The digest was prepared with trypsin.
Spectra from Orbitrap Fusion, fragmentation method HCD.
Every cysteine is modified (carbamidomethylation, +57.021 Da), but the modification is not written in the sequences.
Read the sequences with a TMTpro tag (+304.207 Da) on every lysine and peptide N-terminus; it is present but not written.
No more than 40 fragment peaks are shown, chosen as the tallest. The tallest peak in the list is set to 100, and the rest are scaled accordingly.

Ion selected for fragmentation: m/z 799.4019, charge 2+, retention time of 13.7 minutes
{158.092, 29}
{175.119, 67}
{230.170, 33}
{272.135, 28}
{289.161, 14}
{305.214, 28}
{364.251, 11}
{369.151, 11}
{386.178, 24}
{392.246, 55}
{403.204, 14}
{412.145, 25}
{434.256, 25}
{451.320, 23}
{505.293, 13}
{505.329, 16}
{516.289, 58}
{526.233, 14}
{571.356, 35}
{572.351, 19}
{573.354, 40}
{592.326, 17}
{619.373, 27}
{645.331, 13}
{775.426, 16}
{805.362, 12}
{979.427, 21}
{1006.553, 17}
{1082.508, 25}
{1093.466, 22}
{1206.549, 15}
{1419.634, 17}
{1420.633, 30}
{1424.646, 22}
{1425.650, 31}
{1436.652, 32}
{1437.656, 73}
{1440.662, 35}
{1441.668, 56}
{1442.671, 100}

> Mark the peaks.
y1 +R 175.119; y2 +N 289.161; y3 +N 403.204; y4 +I 516.289; y5 +E 645.331; y6 +C 805.362; y8 +SS 979.427; y9 +N 1093.466; y10 +I 1206.549; b1 +S 392.246; b2 +I 505.329; b3 +N 619.373; b7 1082.508; y1-17 158.092; y2-17 272.135; y3-17 386.178; b5-18 775.426; a1 364.251; whole tag 305.214

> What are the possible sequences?
  SINSSCEINNR | 0.99

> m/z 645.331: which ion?
m/z 645.331, ion y5, the last 5 residues (EINNR), charge 1+.